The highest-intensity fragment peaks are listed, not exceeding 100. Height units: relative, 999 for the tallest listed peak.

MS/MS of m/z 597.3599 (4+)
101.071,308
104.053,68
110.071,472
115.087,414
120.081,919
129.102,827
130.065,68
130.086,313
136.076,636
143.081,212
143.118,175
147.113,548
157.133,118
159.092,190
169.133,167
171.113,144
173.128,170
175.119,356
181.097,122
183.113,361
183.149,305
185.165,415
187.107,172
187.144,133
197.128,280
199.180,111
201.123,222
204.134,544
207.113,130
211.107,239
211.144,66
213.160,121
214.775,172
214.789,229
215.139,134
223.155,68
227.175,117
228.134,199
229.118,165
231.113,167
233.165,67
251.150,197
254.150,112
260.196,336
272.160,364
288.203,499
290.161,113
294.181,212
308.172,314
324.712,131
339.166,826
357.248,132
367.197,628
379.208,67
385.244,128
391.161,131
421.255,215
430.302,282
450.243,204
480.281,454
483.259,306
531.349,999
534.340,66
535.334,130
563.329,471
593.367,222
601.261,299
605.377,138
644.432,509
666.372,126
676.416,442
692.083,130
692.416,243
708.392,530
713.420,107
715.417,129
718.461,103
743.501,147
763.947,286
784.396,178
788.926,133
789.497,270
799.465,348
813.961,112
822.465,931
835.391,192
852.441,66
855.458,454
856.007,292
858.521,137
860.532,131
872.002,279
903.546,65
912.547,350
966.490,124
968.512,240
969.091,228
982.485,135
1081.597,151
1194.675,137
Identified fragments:
147.113	y1
260.196	y2
187.144	y3++
430.302	y4
531.349	y5
644.432	y6
743.501	y7
858.521	y8
713.420	y13++
763.947	y14++
799.465	y15++
856.007	y16++
912.547	y17++
969.091	y18++
692.083	y19+++
143.081	b2
450.243	b5
563.329	b6
676.416	b7
789.497	b8
860.532	b9
715.417	b14++
822.465	b16++
872.002	b17++
129.102	y1-H2O
130.086	y1-NH3
421.255	y8-NH3++
903.546	y17-H2O++
115.087	a2
535.334	a6
254.150	internal ITG-H2O
272.160	internal ITG
308.172	internal GIH
379.208	internal AGIH
385.244	internal ITGL
101.071	imm. Q
110.071	imm. H
692.416	y19+++ 13C
Peptide candidates:
1. AAGIHLILATQRPSVDVITGLIK (prob. 0.50)
2. AAGLHLILATQRPSVDVITGLIK (prob. 0.50)
I/L variants: identical fragment masses.
Precursor neutral mass: 2385.410 Da

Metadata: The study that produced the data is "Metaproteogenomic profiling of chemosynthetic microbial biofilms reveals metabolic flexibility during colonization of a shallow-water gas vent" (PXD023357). The sample was digested using trypsin.